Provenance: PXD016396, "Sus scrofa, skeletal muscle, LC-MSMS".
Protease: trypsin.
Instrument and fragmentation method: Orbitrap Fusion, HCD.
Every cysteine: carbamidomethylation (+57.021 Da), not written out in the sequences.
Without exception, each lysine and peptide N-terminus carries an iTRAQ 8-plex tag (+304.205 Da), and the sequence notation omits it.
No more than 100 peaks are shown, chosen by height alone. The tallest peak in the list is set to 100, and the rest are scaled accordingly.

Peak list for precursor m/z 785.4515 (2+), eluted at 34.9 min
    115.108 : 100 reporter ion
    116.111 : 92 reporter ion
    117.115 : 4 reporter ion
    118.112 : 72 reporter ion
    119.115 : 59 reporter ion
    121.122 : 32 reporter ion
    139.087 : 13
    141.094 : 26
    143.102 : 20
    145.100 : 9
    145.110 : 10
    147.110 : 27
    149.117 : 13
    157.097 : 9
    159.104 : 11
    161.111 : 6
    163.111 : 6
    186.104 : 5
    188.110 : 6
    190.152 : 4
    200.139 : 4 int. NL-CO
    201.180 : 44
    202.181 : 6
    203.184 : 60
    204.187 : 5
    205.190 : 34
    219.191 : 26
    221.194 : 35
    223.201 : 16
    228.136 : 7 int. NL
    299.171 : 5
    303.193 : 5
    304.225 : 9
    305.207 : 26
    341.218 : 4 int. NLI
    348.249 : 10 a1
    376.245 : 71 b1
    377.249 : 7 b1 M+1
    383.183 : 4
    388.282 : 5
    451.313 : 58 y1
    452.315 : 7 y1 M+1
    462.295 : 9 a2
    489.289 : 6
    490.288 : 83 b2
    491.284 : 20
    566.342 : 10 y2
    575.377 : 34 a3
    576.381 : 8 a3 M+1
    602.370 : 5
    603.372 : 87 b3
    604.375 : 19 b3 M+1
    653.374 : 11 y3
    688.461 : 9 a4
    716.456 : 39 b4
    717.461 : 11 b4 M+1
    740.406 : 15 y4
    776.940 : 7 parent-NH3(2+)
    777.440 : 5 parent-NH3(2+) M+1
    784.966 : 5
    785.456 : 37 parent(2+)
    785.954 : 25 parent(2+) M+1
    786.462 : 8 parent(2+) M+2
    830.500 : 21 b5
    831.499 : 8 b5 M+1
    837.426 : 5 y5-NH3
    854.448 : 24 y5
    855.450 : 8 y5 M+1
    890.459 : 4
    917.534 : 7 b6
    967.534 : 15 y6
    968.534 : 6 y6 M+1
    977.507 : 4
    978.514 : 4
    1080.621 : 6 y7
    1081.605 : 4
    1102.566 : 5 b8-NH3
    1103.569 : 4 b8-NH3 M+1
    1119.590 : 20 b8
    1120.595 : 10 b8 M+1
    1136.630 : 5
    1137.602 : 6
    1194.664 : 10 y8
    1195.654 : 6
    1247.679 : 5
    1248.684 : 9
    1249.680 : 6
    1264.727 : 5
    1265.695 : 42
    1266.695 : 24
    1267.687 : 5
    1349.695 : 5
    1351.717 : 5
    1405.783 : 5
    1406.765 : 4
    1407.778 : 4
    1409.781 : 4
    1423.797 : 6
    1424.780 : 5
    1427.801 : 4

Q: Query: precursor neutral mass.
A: That works out to 1568.888 Da: (m/z − 1.00728) × 2.

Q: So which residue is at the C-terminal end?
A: K (lysine).

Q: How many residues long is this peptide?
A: A total of 9 residues.

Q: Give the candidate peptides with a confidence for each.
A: {"ANLINSSDK": "99%"}

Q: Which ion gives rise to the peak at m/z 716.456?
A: m/z 716.456 is b4: the first 4 residues (ANLI), charge 1+.

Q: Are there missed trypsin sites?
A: None.

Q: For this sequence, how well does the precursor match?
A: Since the calculated m/z is 785.4564, the error works out to -6.3 ppm.

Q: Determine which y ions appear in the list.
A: y1, y2, y3, y4, y5, y6, y7 and y8.